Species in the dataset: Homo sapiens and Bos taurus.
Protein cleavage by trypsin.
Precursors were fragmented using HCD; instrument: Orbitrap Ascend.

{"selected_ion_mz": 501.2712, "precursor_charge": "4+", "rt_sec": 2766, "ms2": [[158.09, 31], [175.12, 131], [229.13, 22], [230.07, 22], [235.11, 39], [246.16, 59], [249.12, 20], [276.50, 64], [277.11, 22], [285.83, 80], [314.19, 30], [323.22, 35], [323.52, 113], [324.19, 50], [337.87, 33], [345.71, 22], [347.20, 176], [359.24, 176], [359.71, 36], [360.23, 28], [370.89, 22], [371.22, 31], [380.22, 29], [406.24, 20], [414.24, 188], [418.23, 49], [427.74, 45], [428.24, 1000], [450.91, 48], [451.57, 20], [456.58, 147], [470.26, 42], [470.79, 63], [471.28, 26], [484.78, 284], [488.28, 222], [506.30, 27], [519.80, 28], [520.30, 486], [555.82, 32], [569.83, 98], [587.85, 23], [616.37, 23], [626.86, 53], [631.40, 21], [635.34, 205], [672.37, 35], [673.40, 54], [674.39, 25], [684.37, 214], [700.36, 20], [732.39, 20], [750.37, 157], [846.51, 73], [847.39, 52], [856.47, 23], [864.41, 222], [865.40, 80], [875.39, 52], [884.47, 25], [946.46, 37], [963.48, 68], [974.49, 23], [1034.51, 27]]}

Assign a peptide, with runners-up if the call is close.
[TMTpro]-RGEAHLAVNDFELAR (99%)

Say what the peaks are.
{"428.24": "b(5)^2", "520.30": "b(7)^2", "484.78": "b(6)^2", "488.28": "y(4)", "864.41": "y(7)", "684.37": "b(10)^2", "635.34": "y(5)", "347.20": "b(7)^3", "359.24": "y(3)", "750.37": "y(6)", "456.58": "b(10)^3", "175.12": "y(1)", "323.52": "b(6)^3", "569.83": "b(8)^2", "285.83": "b(5)^3", "963.48": "y(8)", "246.16": "y(2)", "626.86": "b(9)^2", "847.39": "y(7)-17", "324.19": "b(3)^2", "418.23": "b(9)^3", "470.26": "y(4)-18", "946.46": "y(8)-17", "359.71": "b(4)^2", "158.09": "y(1)-17", "380.22": "b(8)^3", "1034.51": "y(9)", "229.13": "y(2)-17", "230.07": "int. ND"}

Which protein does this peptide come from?
Peptidyl-prolyl cis-trans isomerase FKBP4 (FKBP4, Q02790, Homo sapiens), residues 359 to 373.

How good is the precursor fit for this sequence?
The m/z should be 501.2752 in theory, so the error is -8.0 ppm.

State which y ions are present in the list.
y1, y2, y3, y4, y5, y6, y7, y8 and y9.